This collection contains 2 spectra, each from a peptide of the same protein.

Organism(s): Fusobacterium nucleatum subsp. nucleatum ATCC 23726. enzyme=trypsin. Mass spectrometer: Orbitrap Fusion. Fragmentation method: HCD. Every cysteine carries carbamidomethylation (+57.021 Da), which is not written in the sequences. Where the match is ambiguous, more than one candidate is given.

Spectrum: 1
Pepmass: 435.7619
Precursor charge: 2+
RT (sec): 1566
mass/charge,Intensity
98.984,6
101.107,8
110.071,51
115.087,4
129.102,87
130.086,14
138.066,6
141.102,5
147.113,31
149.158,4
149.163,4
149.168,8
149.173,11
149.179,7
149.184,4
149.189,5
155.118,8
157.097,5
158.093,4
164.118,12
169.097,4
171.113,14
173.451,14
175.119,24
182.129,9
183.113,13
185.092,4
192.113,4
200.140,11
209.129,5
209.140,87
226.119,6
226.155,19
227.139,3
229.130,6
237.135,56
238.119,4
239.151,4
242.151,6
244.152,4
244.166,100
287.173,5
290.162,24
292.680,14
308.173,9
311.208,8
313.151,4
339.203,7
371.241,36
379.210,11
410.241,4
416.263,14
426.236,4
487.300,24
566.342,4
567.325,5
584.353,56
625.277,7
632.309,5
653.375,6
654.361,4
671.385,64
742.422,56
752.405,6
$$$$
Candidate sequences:
1) KASPAGIAR (secure)
Fragment assignments:
a1	101.11
y1-NH3	158.09
y1	175.12
b2-H2O	182.13
b2-NH3	183.11
b2	200.14
internal-PAG	226.12
y2-NH3	229.13
internal-AGI	242.15
y5++	244.15
b3	287.17
y6++	292.68
internal-SPAG	313.15
internal-PAGI	339.20
internal-PAGIA	410.24
y4	416.26
y5	487.30
y6-NH3	567.33
y6	584.35
y7-H2O	653.38
y7-NH3	654.36
y7	671.39
y8	742.42

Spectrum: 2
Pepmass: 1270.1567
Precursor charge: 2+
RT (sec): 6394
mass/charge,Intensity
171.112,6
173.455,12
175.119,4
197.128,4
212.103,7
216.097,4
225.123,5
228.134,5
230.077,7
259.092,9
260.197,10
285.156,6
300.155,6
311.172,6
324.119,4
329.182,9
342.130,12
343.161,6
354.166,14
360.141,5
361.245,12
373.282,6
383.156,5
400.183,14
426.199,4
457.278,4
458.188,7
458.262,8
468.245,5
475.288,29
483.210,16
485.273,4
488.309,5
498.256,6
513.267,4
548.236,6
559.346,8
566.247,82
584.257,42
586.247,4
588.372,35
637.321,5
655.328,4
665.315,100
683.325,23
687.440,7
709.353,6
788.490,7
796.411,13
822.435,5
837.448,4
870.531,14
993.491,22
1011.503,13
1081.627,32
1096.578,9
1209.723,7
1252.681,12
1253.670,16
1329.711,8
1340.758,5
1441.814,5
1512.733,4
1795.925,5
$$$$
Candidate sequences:
1) GLNDLDADGVQTMKPNPTLADLLK (secure)
Fragment assignments:
b2	171.11
y2	260.20
b3	285.16
y3	373.28
b4-NH3	383.16
b4	400.18
a5	485.27
y4	488.31
b5	513.27
y5	559.35
y8	870.53
y10	1081.63
y11	1209.72
y12	1340.76
y13	1441.81

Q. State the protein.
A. Fructose-bisphosphate aldolase class 1 (fda, Q8RGH3).

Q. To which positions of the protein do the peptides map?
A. GLNDLDADGVQTMKPNPTLADLLK (105-128), KASPAGIAR (146-154).

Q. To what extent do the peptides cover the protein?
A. 33 of the 295 residues, or 11%.